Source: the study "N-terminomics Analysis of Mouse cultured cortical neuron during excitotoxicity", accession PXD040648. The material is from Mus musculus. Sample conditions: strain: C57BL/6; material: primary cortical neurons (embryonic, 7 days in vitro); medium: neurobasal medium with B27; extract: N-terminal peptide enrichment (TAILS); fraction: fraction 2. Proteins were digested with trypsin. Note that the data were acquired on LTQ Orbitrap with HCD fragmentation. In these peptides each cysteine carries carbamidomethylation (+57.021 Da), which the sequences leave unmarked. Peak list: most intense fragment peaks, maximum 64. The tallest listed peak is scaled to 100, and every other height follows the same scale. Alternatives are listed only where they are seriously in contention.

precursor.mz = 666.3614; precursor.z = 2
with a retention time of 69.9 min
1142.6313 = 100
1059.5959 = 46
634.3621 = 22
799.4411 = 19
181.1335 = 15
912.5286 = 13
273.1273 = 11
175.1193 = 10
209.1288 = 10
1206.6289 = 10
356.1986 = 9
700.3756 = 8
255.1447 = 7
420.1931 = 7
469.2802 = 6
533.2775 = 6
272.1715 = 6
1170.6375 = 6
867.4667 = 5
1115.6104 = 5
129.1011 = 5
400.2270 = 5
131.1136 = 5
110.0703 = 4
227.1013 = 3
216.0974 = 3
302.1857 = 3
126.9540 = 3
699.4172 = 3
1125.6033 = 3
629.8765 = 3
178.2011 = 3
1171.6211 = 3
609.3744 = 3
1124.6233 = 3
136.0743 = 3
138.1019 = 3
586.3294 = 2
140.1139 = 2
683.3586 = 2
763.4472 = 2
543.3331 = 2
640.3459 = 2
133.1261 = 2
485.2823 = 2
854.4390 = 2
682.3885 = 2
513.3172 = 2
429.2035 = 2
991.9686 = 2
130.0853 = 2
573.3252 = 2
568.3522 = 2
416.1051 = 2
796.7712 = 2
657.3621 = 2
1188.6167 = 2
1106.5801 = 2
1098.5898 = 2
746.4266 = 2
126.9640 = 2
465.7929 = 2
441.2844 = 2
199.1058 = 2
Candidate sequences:
* (me2)-PM(ox)FIVNTNVPR (confidence 90%)
Modified residues: dimethylation on the N-terminus and oxidation on M2 | Chemical formula: C60H98N16O16S | Monoisotopic mass: 1330.7067 Da | Mass error: +1.1 ppm | Matched intensity: 71% | Bonds covered: 9 of 10 | Protein: Macrophage migration inhibitory factor (Mif, P34884) | Protein positions: 2-12 | Taxon: Mus musculus | Stretches of unproven order: N8-V9
Assigned peaks: 175.1193 y1 +R, 272.1715 y2 +P, 485.2823 y4 +NV, 586.3294 y5 +T, 700.3756 y6 +N, 799.4411 y7 +V, 400.2270 y7^2+, 912.5286 y8 +I, 1059.5959 y9 +F, 1206.6289 y10 +M(ox), 273.1273 b2 +(me2)-PM(ox), 420.1931 b3 +F, 533.2775 b4 +I, 255.1447 y2-NH3, 1142.6313 y10-CH4SO, 1188.6167 y10-H2O, 209.1288 b2-CH4SO, 356.1986 b3-CH4SO, 469.2802 b4-CH4SO, 568.3522 b5-CH4SO, 682.3885 b6-CH4SO, 634.3621 precursor-CH4SO^2+, 657.3621 precursor-H2O^2+